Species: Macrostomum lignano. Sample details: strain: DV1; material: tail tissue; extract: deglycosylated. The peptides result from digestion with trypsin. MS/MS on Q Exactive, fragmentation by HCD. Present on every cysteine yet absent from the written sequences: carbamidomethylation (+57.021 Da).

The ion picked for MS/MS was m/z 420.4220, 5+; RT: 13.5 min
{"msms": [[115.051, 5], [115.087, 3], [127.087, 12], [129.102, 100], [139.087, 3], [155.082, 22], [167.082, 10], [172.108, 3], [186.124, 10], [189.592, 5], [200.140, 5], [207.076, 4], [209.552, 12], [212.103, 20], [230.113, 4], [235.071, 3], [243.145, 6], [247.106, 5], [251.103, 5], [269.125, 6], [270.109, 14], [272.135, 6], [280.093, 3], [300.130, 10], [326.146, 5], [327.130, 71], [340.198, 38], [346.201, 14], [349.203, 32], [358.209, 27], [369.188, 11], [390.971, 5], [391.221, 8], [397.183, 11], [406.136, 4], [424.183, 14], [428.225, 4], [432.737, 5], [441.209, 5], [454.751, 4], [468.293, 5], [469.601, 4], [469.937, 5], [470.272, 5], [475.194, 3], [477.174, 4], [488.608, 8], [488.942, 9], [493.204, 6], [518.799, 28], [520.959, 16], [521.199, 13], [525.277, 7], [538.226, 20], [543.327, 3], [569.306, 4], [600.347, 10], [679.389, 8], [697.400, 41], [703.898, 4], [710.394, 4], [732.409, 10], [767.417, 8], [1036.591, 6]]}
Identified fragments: 129.102 y1-H2O, 327.130 b4, 697.400 y8, 340.198 y4-H2O, 349.203 y8++, 518.799 y12++, 358.209 y4, 155.082 b2, 538.226 b6, 212.103 internal PN, 520.959 y19+++, 346.201 y12+++, 424.183 b5, 270.109 b3, 521.199 b6-NH3, 127.087 a2, 397.183 internal PGGGGA, 600.347 y7, 732.409 y18++, 186.124 y2-H2O, 488.942 y18+++ 13C, 488.608 y18+++, 525.277 precursor++++, 269.125 internal GPN, 1036.591 y12, 243.145 y3-H2O, 470.272 y11++, 326.146 internal NPGG, 469.937 y17+++ 13C, 200.140 internal AK, 115.051 internal GG, 469.601 y17+++, 703.898 y17++, 543.327 y6
Peptide call: PGDGPNPGGGGAKPGGKPGGKPGGK (99%)
PTMs: none | Elemental formula: C89H144N30O29 | Precursor error: +1.0 ppm | Explained intensity: 78% | Bond coverage: 13 of 24 | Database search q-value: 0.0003 | Source protein: Sm domain-containing protein (BOX15_Mlig018409g1, A0A267E5M1) | Taxon: Macrostomum lignano | Measured neutral mass: 2097.074 Da | Stretches of unproven order: P1-G2, G9-K13, G15-K17, G20-K21, P22-K25